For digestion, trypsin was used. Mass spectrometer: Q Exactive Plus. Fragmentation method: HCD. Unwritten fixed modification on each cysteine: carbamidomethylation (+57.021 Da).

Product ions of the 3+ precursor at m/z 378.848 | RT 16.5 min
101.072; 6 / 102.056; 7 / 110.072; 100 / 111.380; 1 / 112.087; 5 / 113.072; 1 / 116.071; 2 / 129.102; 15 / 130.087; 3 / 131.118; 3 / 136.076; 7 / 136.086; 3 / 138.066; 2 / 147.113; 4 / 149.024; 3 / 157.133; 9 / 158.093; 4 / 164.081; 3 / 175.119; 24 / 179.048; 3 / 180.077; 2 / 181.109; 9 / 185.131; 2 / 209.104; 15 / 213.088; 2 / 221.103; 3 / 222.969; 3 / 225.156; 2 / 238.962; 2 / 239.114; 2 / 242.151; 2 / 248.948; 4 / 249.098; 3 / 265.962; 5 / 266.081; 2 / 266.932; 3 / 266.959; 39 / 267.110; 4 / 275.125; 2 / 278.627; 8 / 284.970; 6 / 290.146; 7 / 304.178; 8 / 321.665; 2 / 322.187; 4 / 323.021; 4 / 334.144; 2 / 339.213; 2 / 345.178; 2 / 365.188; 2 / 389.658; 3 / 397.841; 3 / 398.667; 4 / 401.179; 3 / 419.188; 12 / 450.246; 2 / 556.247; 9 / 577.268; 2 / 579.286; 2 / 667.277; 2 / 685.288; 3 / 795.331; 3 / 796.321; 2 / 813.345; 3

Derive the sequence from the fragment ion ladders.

The precursor m/z of 378.848 at charge 3+ translates to a neutral mass of 1133.522 Da.

The y series is read from the C-terminus and starts from water plus a proton (19.018):
y1 175.119: +156.101 = R
y2 290.146: +115.027 = D
y3 419.188: +129.042 = E
y4 556.247: +137.059 = H
y5 685.288: +129.041 = E
y6 813.345: +128.057 = Q
Going from the last y ion to the whole peptide (MH+): 321.18 = an unresolved gap

The b series is read from the N-terminus and starts from a proton (1.007):
b2 209.104: +208.097 = a gap, perhaps A + H
b3 322.187: +113.083 = L/I
b4 450.246: +128.059 = Q
b5 579.286: +129.040 = E

So far the sequence reads <208.097>LQEHEDR, with masses in place of the unread parts. I and L are not distinguished.

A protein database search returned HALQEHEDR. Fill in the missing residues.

Gap 208.097 -> HA (208.096)
Calculated mass 1133.521 Da; observed 1133.522 Da.

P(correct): 99%
Labelled peaks:
ion	m/z
immonium Q	101.072
immonium E	102.056
immonium H	110.072
immonium R-NH3	112.087
y1-NH3	158.093
y1	175.119
a2	181.109
b2	209.104
internal EH-CO	239.114
internal LQ	242.151
internal EH-H2O	249.098
internal EH	267.110
y4²⁺	278.627
y2	290.146
b3-H2O	304.178
b3	322.187
y5-H2O²⁺	334.144
y6-NH3²⁺	398.667
y3-H2O	401.179
y3	419.188
b4	450.246
y4	556.247
b5	579.286
y5-H2O	667.277
y5	685.288
y6-H2O	795.331
y6-NH3	796.321
y6	813.345